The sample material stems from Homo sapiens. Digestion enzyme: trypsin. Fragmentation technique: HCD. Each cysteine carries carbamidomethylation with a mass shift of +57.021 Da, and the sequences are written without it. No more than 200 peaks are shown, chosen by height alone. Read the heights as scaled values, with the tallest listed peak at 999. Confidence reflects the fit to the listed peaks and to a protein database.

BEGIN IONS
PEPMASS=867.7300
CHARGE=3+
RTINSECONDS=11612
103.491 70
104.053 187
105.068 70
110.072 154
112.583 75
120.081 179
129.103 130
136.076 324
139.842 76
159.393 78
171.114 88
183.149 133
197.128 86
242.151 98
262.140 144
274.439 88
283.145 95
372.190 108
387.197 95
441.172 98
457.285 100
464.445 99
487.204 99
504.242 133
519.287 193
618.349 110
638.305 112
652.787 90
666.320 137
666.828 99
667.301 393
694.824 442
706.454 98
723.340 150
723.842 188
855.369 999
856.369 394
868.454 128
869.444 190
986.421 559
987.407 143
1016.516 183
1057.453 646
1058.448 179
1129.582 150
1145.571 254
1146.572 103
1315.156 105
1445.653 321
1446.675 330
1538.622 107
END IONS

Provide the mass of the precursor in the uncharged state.
2600.168 Da, obtained as 3 × (m/z − 1.00728).

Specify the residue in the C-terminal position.
That is lysine (K).

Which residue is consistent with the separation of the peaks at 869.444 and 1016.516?
Peak-to-peak difference 147.072; matches phenylalanine (F), residue mass 147.068.

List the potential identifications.
  [Acetyl]-VTYLVHNFEEGGGVAMGMYNQDK (confident)

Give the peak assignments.
855.369 y7, 1057.453 y9, 986.421 y8, 694.824 b12 2+, 856.369 y7 M+1, 667.301 y5, 136.076 Y immonium, 1445.653 b13, 1145.571 b9, 519.287 b4, 869.444 b7, 723.842 b13 2+ M+1, 104.053 M immonium, 1016.516 b8, 120.081 F immonium, 1058.448 y9 M+1, 110.072 H immonium, 723.340 b13 2+, 262.140 y2, 666.320 b11 2+, 504.242 y4, 129.103 y1-H2O, 618.349 b5, 372.190 y3-H2O, 1146.572 b9 M+1, 666.828 b11 2+ M+1, 171.114 internal VA

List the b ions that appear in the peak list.
b4, b5, b7, b8, b9, b11, b12 and b13.

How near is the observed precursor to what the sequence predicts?
Using the theoretical m/z of 867.7298, one obtains an error of +0.2 ppm.

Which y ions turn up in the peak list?
y2, y4, y5, y7, y8 and y9.

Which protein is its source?
Isocitrate dehydrogenase [NADP] cytoplasmic (IDH1, O75874), residues 165 to 187.